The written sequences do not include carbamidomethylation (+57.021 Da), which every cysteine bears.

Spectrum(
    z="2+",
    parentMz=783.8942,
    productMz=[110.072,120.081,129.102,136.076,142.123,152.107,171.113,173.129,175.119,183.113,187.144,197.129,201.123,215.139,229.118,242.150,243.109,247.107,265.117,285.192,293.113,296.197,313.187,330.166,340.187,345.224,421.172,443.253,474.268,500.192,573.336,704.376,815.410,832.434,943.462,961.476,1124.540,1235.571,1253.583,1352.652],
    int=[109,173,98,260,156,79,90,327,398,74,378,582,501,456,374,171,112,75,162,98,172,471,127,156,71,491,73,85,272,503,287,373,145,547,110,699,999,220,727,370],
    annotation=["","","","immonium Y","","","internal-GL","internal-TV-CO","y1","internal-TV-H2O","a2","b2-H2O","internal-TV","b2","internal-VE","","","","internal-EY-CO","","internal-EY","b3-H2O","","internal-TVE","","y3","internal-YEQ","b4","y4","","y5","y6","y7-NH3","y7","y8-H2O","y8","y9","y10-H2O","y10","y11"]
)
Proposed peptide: LTVEYEQMVEGLR - 0.99
Elemental formula: C68H111N17O23S; Theoretical neutral mass: 1565.7759 Da; Share of listed intensity explained: 85%; Organism: Spodoptera frugiperda; Observed mass: 1565.774 Da

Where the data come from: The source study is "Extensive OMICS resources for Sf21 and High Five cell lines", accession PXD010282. Species in the dataset: Spodoptera frugiperda and Trichoplusia ni. The sample: strain: Sf21; material: cells; extract: tryptic peptides, high pH reversed-phase prefractionated; method: MaxQuant Andromeda peak list, HCD FTMS. The proteins underwent trypsin digestion. Multiply charged fragments may be listed at their singly charged m/z, since the data were charge-deconvoluted.